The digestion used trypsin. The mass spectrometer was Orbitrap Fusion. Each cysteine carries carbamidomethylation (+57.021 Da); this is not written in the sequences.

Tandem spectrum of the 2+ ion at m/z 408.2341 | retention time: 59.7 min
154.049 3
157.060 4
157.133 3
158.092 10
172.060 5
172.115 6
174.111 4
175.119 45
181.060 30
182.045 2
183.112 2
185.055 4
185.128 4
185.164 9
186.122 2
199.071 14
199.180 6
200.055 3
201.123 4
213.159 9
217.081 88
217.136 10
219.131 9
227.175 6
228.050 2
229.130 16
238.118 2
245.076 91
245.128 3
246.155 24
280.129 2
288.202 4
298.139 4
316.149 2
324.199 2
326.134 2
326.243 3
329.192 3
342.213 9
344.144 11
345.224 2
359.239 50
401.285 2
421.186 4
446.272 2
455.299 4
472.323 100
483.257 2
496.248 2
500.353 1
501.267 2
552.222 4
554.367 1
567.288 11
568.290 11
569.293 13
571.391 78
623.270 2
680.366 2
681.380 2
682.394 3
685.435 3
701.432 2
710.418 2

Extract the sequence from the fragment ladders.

Taking the precursor at m/z 408.2341 with its charge of 2+, we get a neutral mass of 814.454 Da.

We read the y series from the C-terminus, starting from water plus a proton (19.018):
y1 175.119: +156.101 = R
y2 246.155: +71.036 = A
y3 359.239: +113.084 = L/I
y4 472.323: +113.084 = L/I
y5 571.391: +99.068 = V
The gap from the last y ion to the whole peptide (MH+) is 244.07, which corresponds to tentatively D + E, or M(+15.99) + P, order unknown

The b ions, taken from the N-terminus, build up from a proton (1.007):
b2 245.076: +244.069 = tentatively D + E, or M(+15.99) + P, order unknown
b3 344.144: +99.068 = V

The steps fix [244.069]VLLAR, where a mass stands for residues that they leave open. L stands for leucine or isoleucine, which have the same mass.

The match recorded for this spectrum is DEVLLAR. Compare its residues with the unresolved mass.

DE accounts for the 244.069 gap (calc. 244.070).
The whole peptide comes to 814.455 Da, against 814.454 measured.

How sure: 0.99
Fragment annotation: 157.13 internal-LA-28, 158.09 y1-17, 175.12 y1, 185.13 internal-LA, 185.16 internal-VL-28, 199.18 internal-LL-28, 213.16 internal-VL, 217.08 a2, 227.18 internal-LL, 229.13 y2-17, 245.08 b2, 246.16 y2, 316.15 a3, 326.13 b3-18, 326.24 internal-VLL, 342.21 y3-17, 344.14 b3, 359.24 y3, 455.30 y4-17, 472.32 y4, 554.37 y5-17, 571.39 y5